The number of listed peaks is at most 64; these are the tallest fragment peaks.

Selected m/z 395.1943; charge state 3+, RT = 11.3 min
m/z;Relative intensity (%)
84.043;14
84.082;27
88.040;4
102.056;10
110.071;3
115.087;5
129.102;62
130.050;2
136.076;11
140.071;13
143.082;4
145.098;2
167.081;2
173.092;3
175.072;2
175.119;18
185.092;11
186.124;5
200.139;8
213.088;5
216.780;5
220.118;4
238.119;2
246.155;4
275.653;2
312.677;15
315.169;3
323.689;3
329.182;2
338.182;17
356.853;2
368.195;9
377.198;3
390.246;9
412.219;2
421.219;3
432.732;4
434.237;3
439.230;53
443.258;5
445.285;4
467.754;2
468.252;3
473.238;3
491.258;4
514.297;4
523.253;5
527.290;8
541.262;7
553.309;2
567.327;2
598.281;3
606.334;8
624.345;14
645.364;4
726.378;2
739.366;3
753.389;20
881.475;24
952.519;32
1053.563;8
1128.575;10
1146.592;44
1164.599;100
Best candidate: DSNKDAYSKR (prob. 90%)
Modifications: none
Backbone bonds with an ion: 8 of 9
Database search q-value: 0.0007
From protein: Arf-GAP with Rho-GAP domain, ANK repeat and PH domain-containing protein 1 (ARAP1, Q96P48)
Residues: 361-370
Protein's organism: Homo sapiens
Ion assignments:
K-NH3 immonium	84.082
y1+	175.119
y5++	312.677
y5+	624.345
Y immonium	136.076
y3+	390.246
y5-H2O+	606.334
a1+	88.040
y8++	491.258
y6+	739.366
y7++	434.237
y4+	553.309
a2+	175.072
y9+++	356.853
Probably mixed in: ETAKEGKTYR (3+, m/z 394.88): y2+ 338.182, y3+ 439.230, y4+ 567.327, y6+ 753.389, y8+ 952.519, y9+ 1053.563

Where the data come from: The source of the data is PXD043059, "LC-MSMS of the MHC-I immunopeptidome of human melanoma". Sampled organism(s): Homo sapiens. Proteolytic digestion was not part of the sample preparation. The experiment used orbitrap as its mass spectrometer.